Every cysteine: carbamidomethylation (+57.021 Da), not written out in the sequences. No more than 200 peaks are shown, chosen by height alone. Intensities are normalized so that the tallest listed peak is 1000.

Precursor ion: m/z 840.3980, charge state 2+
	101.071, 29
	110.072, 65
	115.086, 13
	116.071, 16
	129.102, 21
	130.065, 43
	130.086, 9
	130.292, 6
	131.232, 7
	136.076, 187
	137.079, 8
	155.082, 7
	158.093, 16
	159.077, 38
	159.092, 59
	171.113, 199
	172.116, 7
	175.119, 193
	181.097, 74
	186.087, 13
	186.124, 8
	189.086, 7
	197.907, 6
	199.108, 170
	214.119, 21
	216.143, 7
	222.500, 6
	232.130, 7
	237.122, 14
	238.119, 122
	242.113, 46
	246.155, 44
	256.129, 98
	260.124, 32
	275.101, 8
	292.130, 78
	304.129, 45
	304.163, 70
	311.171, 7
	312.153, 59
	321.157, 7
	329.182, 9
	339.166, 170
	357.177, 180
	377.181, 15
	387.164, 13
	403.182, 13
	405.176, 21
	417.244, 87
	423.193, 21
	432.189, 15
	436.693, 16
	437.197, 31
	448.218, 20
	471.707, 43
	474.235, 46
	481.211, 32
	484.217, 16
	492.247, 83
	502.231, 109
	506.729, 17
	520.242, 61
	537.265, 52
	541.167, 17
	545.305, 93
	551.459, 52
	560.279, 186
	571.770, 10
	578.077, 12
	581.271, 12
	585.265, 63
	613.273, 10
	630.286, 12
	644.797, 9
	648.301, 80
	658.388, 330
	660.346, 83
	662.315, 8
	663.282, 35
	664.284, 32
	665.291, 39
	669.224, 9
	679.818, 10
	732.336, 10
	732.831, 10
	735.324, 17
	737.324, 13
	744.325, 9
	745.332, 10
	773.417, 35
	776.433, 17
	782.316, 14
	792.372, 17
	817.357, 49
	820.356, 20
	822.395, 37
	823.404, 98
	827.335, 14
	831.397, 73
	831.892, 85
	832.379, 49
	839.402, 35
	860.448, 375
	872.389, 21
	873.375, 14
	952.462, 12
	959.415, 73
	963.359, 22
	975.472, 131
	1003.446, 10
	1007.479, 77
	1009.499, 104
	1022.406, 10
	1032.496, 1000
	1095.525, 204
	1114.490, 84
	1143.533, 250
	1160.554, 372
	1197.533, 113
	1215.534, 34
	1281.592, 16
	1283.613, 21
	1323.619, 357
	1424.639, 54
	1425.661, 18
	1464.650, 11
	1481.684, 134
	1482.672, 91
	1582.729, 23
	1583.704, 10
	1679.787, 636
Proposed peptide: PTGTYQGDSDLQLER, probability 99%
Chemical formula: C70H110N20O28 | Monoisotopic mass: 1678.7798 Da | Precursor error: +1.0 ppm | Intensity explained: 69% | Bond coverage: 14 of 14 | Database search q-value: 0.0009 | Taxon: Trypanosoma brucei | Peptide ends: one end was not made by the enzyme
Explained peaks:
ion	m/z
y_9	1032.496
precursor	1679.787
y_7	860.448
y_10	1160.554
y_11	1323.619
y_5	658.388
y_10-NH3	1143.533
a_2	171.113
y_1	175.119
imm(Y)	136.076
b_4	357.177
b_2	199.108
b_4-H2O	339.166
y_13	1481.684
y_8	975.472
b_3-H2O	238.119
b_5-H2O	502.231
b_3	256.129
y_4	545.305
y_3	417.244
precursor-NH3^2+	831.892
a_5	492.247
b_6	648.301
internal-YQ	292.130
b_2-H2O	181.097
precursor-H2O^2+	831.397
y_2	304.163
b_5	520.242
internal-TGT-H2O	242.113
internal-TG	159.077
y_6	773.417
internal-TGT	260.124
imm(Q)	101.071
y_14	1582.729
b_8	820.356
y_1-NH3	158.093
internal-QG	186.087
b_6-H2O	630.286
y_13-NH3	1464.650
y_13-H2O^2+	732.336
y_10-H2O^2+	571.770
y_13-H2O^2+ 13C	732.831
b_10	1022.406
a_4	329.182
y_11^2+	662.315
imm(Y) 13C	137.079
a_2 13C	172.116

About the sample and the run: The sample was obtained from Trypanosoma brucei. The sample: material: cells; time: bloodstream form. enzyme=trypsin. Run on Q Exactive. Note that fragments of known charge are reported as if singly charged.